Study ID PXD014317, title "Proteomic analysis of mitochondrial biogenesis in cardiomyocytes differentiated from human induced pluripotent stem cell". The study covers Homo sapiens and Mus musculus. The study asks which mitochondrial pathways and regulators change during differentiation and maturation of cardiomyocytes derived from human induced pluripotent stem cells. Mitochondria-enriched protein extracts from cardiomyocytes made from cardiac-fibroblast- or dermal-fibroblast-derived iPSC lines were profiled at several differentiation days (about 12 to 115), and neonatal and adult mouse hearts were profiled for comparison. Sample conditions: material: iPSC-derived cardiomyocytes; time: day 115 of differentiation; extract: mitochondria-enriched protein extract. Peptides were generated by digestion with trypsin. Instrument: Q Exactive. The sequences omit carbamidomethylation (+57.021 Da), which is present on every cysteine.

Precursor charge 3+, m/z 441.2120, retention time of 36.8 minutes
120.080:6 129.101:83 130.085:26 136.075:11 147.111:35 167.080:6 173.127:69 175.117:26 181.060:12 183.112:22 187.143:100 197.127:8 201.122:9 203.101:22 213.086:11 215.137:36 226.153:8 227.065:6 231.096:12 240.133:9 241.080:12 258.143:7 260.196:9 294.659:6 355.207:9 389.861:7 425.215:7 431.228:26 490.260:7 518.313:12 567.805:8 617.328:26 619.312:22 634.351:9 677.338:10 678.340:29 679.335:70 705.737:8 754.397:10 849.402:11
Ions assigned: 129.101: y1-18, 130.085: y1-17, 136.075: Y immonium, 147.111: y1, 187.143: a2, 197.127: b2-18, 201.122: y2-17, 215.137: b2, 355.207: y3, 619.312: y5, 849.402: y7
Leading candidate: TLEETETYHAK - 0.99
PTMs: none
Calculated mass: 1320.6198 Da
Mass error: -4.2 ppm
Cleavages seen: 5 of 10
Source protein: Myomesin-1 (MYOM1, P52179)
Protein positions: 257-267
Observed mass: 1320.614 Da
Order taken from the database: T1-L2, T5-E6, T7-Y8, H9-A10